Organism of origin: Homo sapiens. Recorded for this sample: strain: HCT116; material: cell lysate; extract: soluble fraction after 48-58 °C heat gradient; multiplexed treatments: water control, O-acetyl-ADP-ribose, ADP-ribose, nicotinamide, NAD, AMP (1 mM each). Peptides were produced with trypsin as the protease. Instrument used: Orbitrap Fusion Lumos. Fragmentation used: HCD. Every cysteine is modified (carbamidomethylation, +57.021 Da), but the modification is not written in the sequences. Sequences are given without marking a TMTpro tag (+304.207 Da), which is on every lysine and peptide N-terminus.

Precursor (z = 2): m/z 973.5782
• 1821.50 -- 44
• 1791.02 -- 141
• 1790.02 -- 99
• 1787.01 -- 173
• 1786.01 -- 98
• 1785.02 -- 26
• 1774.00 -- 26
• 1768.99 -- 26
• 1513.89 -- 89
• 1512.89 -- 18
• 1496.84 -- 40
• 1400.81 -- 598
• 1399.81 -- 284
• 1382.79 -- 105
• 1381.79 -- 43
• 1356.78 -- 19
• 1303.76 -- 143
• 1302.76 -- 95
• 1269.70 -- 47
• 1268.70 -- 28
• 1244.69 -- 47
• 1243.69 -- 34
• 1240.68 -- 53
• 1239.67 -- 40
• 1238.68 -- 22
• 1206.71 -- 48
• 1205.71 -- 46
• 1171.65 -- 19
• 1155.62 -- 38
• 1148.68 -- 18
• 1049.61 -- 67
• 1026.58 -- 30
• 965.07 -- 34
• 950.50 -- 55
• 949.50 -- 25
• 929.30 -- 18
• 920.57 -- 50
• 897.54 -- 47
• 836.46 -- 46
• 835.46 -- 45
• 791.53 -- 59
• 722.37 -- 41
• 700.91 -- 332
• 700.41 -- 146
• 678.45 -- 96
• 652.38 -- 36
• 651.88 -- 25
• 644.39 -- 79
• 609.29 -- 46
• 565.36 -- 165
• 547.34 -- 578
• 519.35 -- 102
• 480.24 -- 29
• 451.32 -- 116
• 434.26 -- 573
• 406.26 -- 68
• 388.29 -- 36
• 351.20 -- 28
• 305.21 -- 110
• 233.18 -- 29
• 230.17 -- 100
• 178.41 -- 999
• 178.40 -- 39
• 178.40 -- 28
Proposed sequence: ELPPGVEELLNK
Assignment confidence: 99%
Mods: only the fixed ones
Formula: C76[13C]14H150N16[15N]4O26
Monoisotopic mass: 1945.1381 Da
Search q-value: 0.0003
Protein match: Major vault protein (MVP, Q14764)
Position in protein: 418-429
Organism: Homo sapiens
Precursor neutral mass: 1945.142 Da
Order taken from the database: none
Assignments: 305.21 -> whole tag, 351.20 -> internal PPGV, 406.26 -> a1, 434.26 -> b1, 451.32 -> y1, 480.24 -> internal PPGVE, 519.35 -> a2, 547.34 -> b2, 565.36 -> y2, 609.29 -> internal PPGVEE, 644.39 -> b3, 651.88 -> y9^2+, 652.38 -> y9^2+ M+1, 678.45 -> y3, 700.41 -> y10^2+, 791.53 -> y4, 897.54 -> b6, 920.57 -> y5, 965.07 -> parent-NH3^2+, 1026.58 -> b7, 1049.61 -> y6, 1148.68 -> y7, 1155.62 -> b8, 1205.71 -> y8, 1206.71 -> y8 M+1, 1268.70 -> b9, 1302.76 -> y9, 1303.76 -> y9 M+1, 1381.79 -> b10, 1382.79 -> y10-NH3, 1399.81 -> y10, 1512.89 -> y11